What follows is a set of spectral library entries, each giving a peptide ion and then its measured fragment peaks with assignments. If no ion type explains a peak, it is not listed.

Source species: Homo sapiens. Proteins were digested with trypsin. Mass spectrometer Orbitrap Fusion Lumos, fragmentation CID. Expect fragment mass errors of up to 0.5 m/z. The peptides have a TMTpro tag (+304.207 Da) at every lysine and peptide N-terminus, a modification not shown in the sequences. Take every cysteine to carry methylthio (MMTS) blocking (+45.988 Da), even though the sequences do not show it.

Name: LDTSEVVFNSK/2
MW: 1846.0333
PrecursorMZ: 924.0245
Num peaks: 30
418.23 110 b1
451.39 244 y1
533.27 479 b2
538.37 197 y2
652.39 362 y3
653.41 154 y3 isotope
721.31 97 b4
782.45 102 y4-NH3
799.43 848 y4
800.46 163 y4 isotope
850.41 323 b5
898.50 475 y5
915.41 999 parent-H2O^2
949.46 686 b6
997.55 212 y6
1048.54 574 b7
1049.67 202 b7 isotope
1126.55 150 y7
1127.54 92 y7 isotope
1195.61 217 b8
1196.73 102 b8 isotope
1213.67 162 y8
1296.76 106 y9-H2O
1309.69 261 b9
1310.63 87 b9 isotope
1314.64 608 y9
1315.64 231 y9 isotope
1396.69 144 b10
1397.68 79 b10 isotope
1429.72 453 y10
Est. probability: 99%